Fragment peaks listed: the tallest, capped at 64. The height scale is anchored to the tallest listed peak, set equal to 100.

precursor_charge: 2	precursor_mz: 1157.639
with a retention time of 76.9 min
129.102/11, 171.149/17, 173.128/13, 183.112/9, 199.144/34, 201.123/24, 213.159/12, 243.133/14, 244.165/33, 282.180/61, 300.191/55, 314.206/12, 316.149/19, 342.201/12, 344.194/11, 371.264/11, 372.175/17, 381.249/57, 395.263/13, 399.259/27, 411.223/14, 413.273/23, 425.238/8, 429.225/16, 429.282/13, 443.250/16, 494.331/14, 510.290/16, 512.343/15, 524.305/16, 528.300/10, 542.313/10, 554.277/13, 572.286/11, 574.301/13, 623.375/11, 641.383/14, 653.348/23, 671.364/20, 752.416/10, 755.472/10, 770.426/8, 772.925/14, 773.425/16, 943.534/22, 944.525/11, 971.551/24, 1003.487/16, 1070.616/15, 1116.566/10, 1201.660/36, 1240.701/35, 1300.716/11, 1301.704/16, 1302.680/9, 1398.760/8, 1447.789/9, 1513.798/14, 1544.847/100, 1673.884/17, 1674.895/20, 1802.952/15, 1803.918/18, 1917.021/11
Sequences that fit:
1. VVTVLEEPFVMVSENVLGKPK [99%]
Elemental formula: C106H176N24O31S
Calculated mass: 2313.2654 Da
Share of listed intensity explained: 70%
Bond coverage: 14 of 20
Observed mass: 2313.263 Da
What each peak is: 244.17 [y2 +PK] | 429.28 [y4 +GK] | 755.47 [y7 +NVL] | 971.55 [y9 +SE] | 1070.62 [y10 +V] | 1201.66 [y11 +M] | 1300.72 [y12 +V] | 1447.79 [y13 +F] | 1544.85 [y14 +P] | 772.93 [y14²⁺] | 1802.95 [y16 +EE] | 199.14 [b2 +VV] | 300.19 [b3 +T] | 399.26 [b4 +V] | 512.34 [b5 +L] | 641.38 [b6 +E] | 770.43 [b7 +E] | 129.10 [y1-H2O] | 282.18 [b3-H2O] | 381.25 [b4-H2O] | 494.33 [b5-H2O] | 623.38 [b6-H2O] | 752.42 [b7-H2O] | 171.15 [a2] | 371.26 [a4] | 173.13 [VT-CO internal] | 183.11 [VT-H2O internal] | 201.12 [VT internal] | 213.16 [VL internal] | 243.13 [LE internal] | 314.21 [TVL internal] | 316.15 [VSE internal] | 342.20 [VLE internal] | 344.19 [PFV internal] | 372.18 [LEE internal] | 413.27 [VTVL internal] | 443.25 [TVLE internal] | 574.30 [PFVMV internal] | 773.43 [y14²⁺ M+1] | 1301.70 [y12 M+1]

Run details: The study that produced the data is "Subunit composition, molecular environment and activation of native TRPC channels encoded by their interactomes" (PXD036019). Species listed for the study: Mus musculus and Rattus norvegicus. The sample: material: brain plasma membrane-enriched fraction; genotype: TRPC1 knockout; treatment: affinity purification with anti-TRPC1 antibodies (1A+1B); extract: solubilised in ComplexioLyte CL-91. The digestion used trypsin.